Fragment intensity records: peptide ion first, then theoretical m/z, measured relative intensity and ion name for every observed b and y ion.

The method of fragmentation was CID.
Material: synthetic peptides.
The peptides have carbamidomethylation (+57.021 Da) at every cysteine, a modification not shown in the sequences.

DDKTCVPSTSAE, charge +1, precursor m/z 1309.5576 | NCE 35
407.177: 2 y4
460.204: 5 b4
494.209: 2 y5
591.262: 94 y6
620.234: 7 b5
690.330: 15 y7
719.303: 100 b6
816.356: 3 b7
850.361: 6 y8
903.388: 5 b8
951.409: 6 y9
1004.435: 13 b9
1079.504: 10 y10
1091.467: 7 b10
1162.505: 9 b11
1194.531: 11 y11

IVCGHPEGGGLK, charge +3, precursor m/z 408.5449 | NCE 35
147.113: 2 y1
159.113: 1 y3^2
213.160: 47 b2
216.134: 1 y5^2
260.197: 1 y2
280.656: 1 y6^2
284.139: 2 b5^2
317.218: 1 y3
329.182: 29 y7^2
373.190: 10 b3
374.240: 2 y4
397.711: 16 y8^2
425.697: 1 b8^2
426.222: 23 y9^2
430.212: 1 b4
431.261: 3 y5
454.208: 1 b9^2
482.719: 1 b10^2
539.261: 4 b11^2
555.772: 100 y11^2
560.304: 2 y6
567.271: 9 b5
657.357: 13 y7
664.324: 1 b6
793.366: 1 b7
794.416: 1 y8
850.388: 1 b8
851.437: 1 y9
907.409: 1 b9
964.431: 1 b10

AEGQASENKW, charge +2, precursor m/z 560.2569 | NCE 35
201.087: 25 b2
205.097: 35 y1
258.108: 8 b3
332.158: 1 y5^2
333.192: 17 y2
386.167: 24 b4
431.706: 3 y7^2
447.235: 28 y3
457.204: 30 b5
458.212: 11 b9^2
460.217: 33 y8^2
524.738: 15 y9^2
544.236: 9 b6
576.278: 21 y4
663.310: 91 y5
673.279: 15 b7
734.347: 83 y6
787.322: 13 b8
862.405: 8 y7
915.417: 100 b9
919.427: 87 y8
1048.469: 1 y9

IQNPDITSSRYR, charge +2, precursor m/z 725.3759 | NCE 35
242.150: 14 b2
338.182: 8 y2
356.193: 19 b3
385.201: 2 y6^2
441.743: 100 y7^2
453.246: 1 b4
494.283: 5 y3
499.257: 3 y8^2
547.783: 50 y9^2
568.273: 18 b5
581.315: 4 y4
604.805: 34 y10^2
638.320: 3 b11^2
668.347: 17 y5
681.357: 4 b6
769.395: 13 y6
782.404: 1 b7
869.436: 1 b8
882.479: 74 y7
956.468: 1 b9
997.506: 2 y8
1094.559: 10 y9
1112.569: 6 b10
1208.602: 7 y10
1275.633: 10 b11
1336.660: 1 y11

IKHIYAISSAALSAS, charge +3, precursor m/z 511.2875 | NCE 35
177.087: 1 y2
242.186: 1 b2
264.119: 2 y3
328.200: 1 b5^2
363.719: 3 b6^2
377.203: 2 y4
379.245: 1 b3
420.261: 15 b7^2
448.240: 1 y5
463.777: 9 b8^2
492.329: 5 b4
519.277: 1 y6
542.811: 7 b10^2
578.330: 8 b11^2
606.309: 1 y7
634.872: 15 b12^2
645.838: 2 y13^2
655.393: 2 b5
678.388: 33 b13^2
693.341: 2 y8
713.906: 100 b14^2
726.430: 3 b6
806.425: 1 y9
839.514: 2 b7
877.463: 1 y10
926.546: 1 b8
1013.578: 1 b9
1155.652: 1 b11

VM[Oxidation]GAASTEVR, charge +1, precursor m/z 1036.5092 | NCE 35
403.230: 10 y3
446.207: 2 b5
504.278: 14 y4
591.310: 11 y5
634.286: 1 b7
662.347: 11 y6
733.384: 14 y7
763.329: 7 b8
790.405: 100 y8
862.398: 37 b9
937.441: 56 y9

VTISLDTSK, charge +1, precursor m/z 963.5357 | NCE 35
314.207: 2 b3
335.193: 27 y3
401.239: 5 b4
450.219: 30 y4
514.324: 4 b5
563.304: 28 y5
629.350: 16 b6
650.336: 100 y6
730.398: 19 b7
763.420: 48 y7
817.430: 12 b8
864.467: 9 y8

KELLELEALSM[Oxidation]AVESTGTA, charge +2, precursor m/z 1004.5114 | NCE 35
349.172: 2 y4
371.229: 3 b3
436.204: 7 y5
484.313: 6 b4
520.305: 1 b9^2
565.246: 11 y6
613.356: 11 b5
637.339: 1 b11^2
664.315: 7 y7
672.858: 4 b12^2
722.392: 6 b13^2
726.440: 18 b6
735.352: 8 y8
786.913: 7 b14^2
830.429: 7 b15^2
855.482: 37 b7
880.953: 14 b16^2
882.387: 15 y9
909.464: 13 b17^2
926.519: 33 b8
959.988: 64 b18^2
969.419: 61 y10
1039.603: 100 b9
1082.503: 13 y11
1126.635: 20 b10
1153.541: 15 y12
1273.671: 22 b11
1282.583: 10 y13
1344.708: 14 b12
1395.667: 6 y14
1443.776: 50 b13
1524.710: 4 y15
1572.819: 29 b14
1637.794: 2 y16
1659.851: 8 b15
1750.878: 1 y17
1760.899: 2 b16
1817.920: 1 b17
1879.921: 1 y18

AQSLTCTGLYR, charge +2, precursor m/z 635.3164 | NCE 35
200.103: 16 b2
287.135: 10 b3
305.171: 1 y5^2
338.182: 18 y2
385.187: 1 y6^2
400.219: 5 b4
435.711: 3 y7^2
451.266: 7 y3
492.253: 1 y8^2
501.267: 7 b5
508.288: 21 y4
535.769: 7 y9^2
599.798: 5 y10^2
609.336: 26 y5
661.297: 4 b6
762.345: 5 b7
769.366: 41 y6
819.367: 2 b8
870.414: 76 y7
932.451: 7 b9
983.498: 27 y8
1070.530: 100 y9
1095.514: 6 b10

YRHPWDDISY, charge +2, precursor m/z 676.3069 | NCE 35
269.113: 18 y2
320.172: 18 b2
370.685: 3 b5^2
382.197: 3 y3
428.198: 7 b6^2
457.231: 28 b3
485.712: 100 b7^2
497.224: 2 y4
542.254: 71 b8^2
554.283: 3 b4
585.770: 92 b9^2
594.775: 6 y9^2
612.251: 1 y5
740.363: 16 b5
798.330: 2 y6
855.390: 19 b6
895.383: 24 y7
970.417: 25 b7
1032.442: 9 y8
1083.501: 29 b8
1170.533: 3 b9
1188.543: 1 y9

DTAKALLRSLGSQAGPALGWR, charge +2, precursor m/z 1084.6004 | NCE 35
361.198: 1 y2
416.214: 1 b4
418.220: 1 y3
487.251: 1 b5
531.304: 1 y4
535.322: 1 b10^2
600.335: 1 b6
602.341: 1 y5
607.349: 1 b12^2
650.344: 1 y13^2
671.378: 1 b13^2
699.394: 2 y6
706.896: 1 b14^2
713.419: 1 b7
728.394: 1 y14^2
735.407: 1 b15^2
756.415: 5 y7
783.934: 1 b16^2
784.936: 1 y15^2
819.452: 1 b17^2
827.452: 4 y8
841.478: 2 y16^2
869.520: 3 b8
875.994: 1 b18^2
876.997: 3 y17^2
904.505: 1 b19^2
941.044: 2 y18^2
955.511: 2 y9
956.552: 1 b9
976.563: 3 y19^2
997.545: 1 b20^2
1027.087: 100 y20^2
1042.543: 3 y10
1069.636: 3 b10
1099.564: 6 y11
1126.658: 2 b11
1212.648: 4 y12
1213.690: 2 b12
1299.680: 11 y13
1341.749: 2 b13
1412.786: 3 b14
1455.781: 1 y14
1469.807: 3 b15
1566.860: 1 b16
1568.866: 1 y15
1637.897: 1 b17
1681.950: 1 y16
1750.981: 1 b18
1752.987: 1 y17
1808.002: 1 b19
1994.082: 2 b20